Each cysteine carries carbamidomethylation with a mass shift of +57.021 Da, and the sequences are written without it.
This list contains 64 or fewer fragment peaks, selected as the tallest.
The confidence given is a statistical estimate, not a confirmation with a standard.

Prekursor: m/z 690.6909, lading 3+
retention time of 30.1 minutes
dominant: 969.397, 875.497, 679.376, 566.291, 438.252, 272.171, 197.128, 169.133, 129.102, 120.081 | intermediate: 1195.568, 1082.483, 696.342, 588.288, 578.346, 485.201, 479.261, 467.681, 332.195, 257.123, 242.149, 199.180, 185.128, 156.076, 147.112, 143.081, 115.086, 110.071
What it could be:
  KM(ox)FSNTEDLLPVISFNAK (confidence 90%)
Modifications: oxidation on M2 | Molecular formula: C93H148N22O29S | Monoisotopic mass: 2069.0503 Da | Cleavages seen: 8 of 17 | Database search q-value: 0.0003 | Residues whose order the peaks leave open: K1-D8, P11-V12, N16-A17
Explained peaks:
120.081 → Imm-F
129.102 → y1-H2O
147.112 → y1
169.133 → int PV-CO
197.128 → int PV
332.195 → y3
438.252 → y8++
479.261 → y4
485.201 → b8++
566.291 → y5
679.376 → y6
696.342 → b12++
875.497 → y8
969.397 → b8
1082.483 → b9
1195.568 → b10

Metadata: Conditions of this sample: material: biological traces on historical clothing; extract: SDS-PAGE single band, trypsin digest. The protease used was trypsin. What were the spectra measured on? Orbitrap Astral.